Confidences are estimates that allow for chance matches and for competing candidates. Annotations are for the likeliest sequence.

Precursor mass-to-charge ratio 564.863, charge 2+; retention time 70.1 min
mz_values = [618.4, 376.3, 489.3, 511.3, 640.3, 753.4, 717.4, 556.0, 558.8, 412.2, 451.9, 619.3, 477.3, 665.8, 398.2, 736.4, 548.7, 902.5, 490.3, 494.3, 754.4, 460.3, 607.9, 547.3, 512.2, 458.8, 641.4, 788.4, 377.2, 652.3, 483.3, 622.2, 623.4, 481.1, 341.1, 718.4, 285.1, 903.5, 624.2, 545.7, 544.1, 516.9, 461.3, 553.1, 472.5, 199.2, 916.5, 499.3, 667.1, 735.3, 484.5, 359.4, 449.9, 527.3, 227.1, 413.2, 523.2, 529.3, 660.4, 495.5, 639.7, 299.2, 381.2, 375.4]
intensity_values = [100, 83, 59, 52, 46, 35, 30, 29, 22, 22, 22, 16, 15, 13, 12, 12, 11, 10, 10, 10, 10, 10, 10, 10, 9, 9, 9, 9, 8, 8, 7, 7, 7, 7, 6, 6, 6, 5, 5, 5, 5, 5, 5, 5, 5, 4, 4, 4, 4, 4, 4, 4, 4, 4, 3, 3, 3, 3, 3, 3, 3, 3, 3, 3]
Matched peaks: 618.4 is y3, 376.3 is y1, 489.3 is y2, 511.3 is b5, 640.3 is b6, 753.4 is b7, 717.4 is y4, 556.0 is prec-H2O^2+, 412.2 is b4, 451.9 is y6^2+, 619.3 is y3 M+1, 736.4 is b7-NH3, 902.5 is y6, 490.3 is y2 M+1, 494.3 is b5-NH3, 754.4 is b7 M+1, 512.2 is b5 M+1, 641.4 is b6 M+1, 788.4 is y5, 377.2 is y1 M+1, 483.3 is a5, 622.2 is b6-H2O, 341.1 is b3, 718.4 is y4 M+1, 903.5 is y6 M+1, 199.2 is a2, 735.3 is b7-H2O, 227.1 is b2, 413.2 is b4 M+1
Leading candidate: LINAVELK(tmt), 99%
Neutral mass: 1127.711 Da; Order not fixed by the main ion series: none

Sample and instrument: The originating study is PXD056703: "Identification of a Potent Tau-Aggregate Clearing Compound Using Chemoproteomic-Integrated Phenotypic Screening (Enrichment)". The biological source of the sample is Homo sapiens. Recorded for this sample: strain: SH-SY5Y; material: cell lysate; extract: streptavidin enrichment of probe-labelled proteins. Proteins were proteolysed with trypsin. Instrument: Orbitrap Fusion Lumos, CID. The fragment scans are low resolution (about ±0.5 m/z).